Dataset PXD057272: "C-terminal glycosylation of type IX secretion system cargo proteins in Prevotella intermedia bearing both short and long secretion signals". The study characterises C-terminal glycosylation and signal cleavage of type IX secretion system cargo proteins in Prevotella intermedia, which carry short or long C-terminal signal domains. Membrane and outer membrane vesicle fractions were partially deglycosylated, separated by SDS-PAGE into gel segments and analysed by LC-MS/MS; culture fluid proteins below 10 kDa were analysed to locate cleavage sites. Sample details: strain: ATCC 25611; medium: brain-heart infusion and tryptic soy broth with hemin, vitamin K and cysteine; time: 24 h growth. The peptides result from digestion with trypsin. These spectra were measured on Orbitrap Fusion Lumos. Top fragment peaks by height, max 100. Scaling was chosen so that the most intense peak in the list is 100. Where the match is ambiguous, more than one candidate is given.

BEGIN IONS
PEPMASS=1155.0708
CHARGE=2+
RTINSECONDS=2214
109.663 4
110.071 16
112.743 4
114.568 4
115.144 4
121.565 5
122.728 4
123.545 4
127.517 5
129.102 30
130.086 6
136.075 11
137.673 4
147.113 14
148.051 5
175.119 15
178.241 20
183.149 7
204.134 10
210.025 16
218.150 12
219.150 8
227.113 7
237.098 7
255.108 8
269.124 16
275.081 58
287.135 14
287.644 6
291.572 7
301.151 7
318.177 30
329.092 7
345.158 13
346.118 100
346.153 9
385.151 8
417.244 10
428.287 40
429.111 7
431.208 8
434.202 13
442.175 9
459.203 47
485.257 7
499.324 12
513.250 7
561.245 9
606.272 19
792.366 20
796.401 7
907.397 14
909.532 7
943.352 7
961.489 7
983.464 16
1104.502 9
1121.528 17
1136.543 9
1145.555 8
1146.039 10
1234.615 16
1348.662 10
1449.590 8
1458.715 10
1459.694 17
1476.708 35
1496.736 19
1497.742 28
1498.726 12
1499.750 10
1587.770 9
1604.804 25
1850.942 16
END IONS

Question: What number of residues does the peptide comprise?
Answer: Residues: 21.

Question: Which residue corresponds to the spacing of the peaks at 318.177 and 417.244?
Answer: Measured gap 99.067 versus residue mass 99.068: a match to valine (V).

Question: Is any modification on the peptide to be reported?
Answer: Yes: carbamidomethylation on C2 and carbamidomethylation on C16.

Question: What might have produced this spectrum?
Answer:
1) NC(+57.02)AIFVKGANLTIDNC(+57.02)TVNGK | 99%

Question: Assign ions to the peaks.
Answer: 129.102 [y1-H2O]; 130.086 [y1-NH3]; 147.113 [y1]; 204.134 [y2]; 275.081 [b2]; 301.151 [y3-NH3]; 318.177 [y3]; 329.092 [b3-NH3]; 345.158 [int. C(+57.02)AI]; 346.118 [b3]; 417.244 [y4]; 431.208 [a4]; 442.175 [b4-NH3]; 459.203 [b4]; 606.272 [b5]; 792.366 [y7]; 907.397 [y8]; 961.489 [b9]; 1104.502 [y10-NH3]; 1121.528 [y10]; 1234.615 [y11]; 1348.662 [y12]; 1458.715 [y14-H2O]; 1459.694 [y14-NH3]; 1476.708 [y14]; 1587.770 [y15-NH3]; 1604.804 [y15]; 1850.942 [y17]

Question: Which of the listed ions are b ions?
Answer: b2, b3, b4, b5 and b9.

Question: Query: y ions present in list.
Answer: y1, y2, y3, y4, y7, y8, y10, y11, y12, y14, y15 and y17.

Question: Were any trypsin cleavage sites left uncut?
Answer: It contains 1, located after K7.